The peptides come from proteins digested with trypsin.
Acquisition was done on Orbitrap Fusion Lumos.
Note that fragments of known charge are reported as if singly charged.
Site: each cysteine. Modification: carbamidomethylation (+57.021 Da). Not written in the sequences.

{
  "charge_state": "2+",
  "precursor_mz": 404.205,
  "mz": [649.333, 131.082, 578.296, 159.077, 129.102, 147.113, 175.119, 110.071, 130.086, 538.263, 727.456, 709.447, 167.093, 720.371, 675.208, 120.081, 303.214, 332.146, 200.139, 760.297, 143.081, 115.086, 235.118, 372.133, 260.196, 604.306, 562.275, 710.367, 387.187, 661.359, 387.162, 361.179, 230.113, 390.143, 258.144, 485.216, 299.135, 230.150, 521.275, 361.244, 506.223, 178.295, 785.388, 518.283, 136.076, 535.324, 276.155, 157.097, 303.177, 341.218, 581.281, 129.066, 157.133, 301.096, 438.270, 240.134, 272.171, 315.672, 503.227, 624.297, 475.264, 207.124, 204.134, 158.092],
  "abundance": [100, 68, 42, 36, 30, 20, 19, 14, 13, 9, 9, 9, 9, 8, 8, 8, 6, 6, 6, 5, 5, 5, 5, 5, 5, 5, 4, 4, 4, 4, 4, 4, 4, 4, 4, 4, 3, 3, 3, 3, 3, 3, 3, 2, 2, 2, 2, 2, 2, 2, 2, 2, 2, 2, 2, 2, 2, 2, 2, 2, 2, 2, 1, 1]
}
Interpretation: SAAGCTIK (prob. 0.99)
Modifications: only the fixed ones | Formula: C32H58N10O12S | Share of listed intensity explained: 63% | Bonds covered: 7 of 7 | Neutral mass: 806.395 Da | Order not fixed by the main ion series: none
Fragment assignments: 115.086 -> int AA-CO; 129.066 -> int AG; 129.102 -> y1-H2O; 130.086 -> y1-NH3; 131.082 -> a2; 143.081 -> int AA; 147.113 -> y1; 159.077 -> b2; 230.113 -> b3; 260.196 -> y2; 361.244 -> y3; 390.143 -> int AGCT; 521.275 -> y4; 578.296 -> y5; 649.333 -> y6; 720.371 -> y7